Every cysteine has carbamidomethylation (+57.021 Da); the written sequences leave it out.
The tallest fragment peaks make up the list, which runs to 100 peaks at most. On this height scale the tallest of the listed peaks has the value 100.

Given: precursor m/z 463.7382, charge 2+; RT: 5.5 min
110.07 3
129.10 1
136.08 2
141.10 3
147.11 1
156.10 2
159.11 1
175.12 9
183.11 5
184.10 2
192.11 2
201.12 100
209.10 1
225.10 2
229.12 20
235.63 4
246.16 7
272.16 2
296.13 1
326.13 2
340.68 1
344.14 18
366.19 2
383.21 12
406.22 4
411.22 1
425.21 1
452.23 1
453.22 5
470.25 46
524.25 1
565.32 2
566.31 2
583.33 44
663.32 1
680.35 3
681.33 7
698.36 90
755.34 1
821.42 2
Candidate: DLDLSHAR (99%)
Modifications: none | Chemical formula: C38H63N13O14 | Calculated mass: 925.4617 Da | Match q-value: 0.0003 | Observed mass: 925.462 Da | Residues the ladder does not order: none
Assigned peaks: {"175.12": "y1", "246.16": "y2", "383.21": "y3", "470.25": "y4", "235.63": "y4++", "583.33": "y5", "698.36": "y6", "406.22": "y7++", "229.12": "b2", "344.14": "b3", "366.19": "y3-NH3", "452.23": "y4-H2O", "453.22": "y4-NH3", "565.32": "y5-H2O", "566.31": "y5-NH3", "680.35": "y6-H2O", "340.68": "y6-H2O++", "326.13": "b3-H2O", "201.12": "a2", "209.10": "internal-HA", "225.10": "internal-SH", "296.13": "internal-SHA", "110.07": "immonium H"}

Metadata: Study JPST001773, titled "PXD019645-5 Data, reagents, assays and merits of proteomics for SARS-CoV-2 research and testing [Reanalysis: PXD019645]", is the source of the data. Enzyme: trypsin. Data acquired on Orbitrap Fusion Lumos.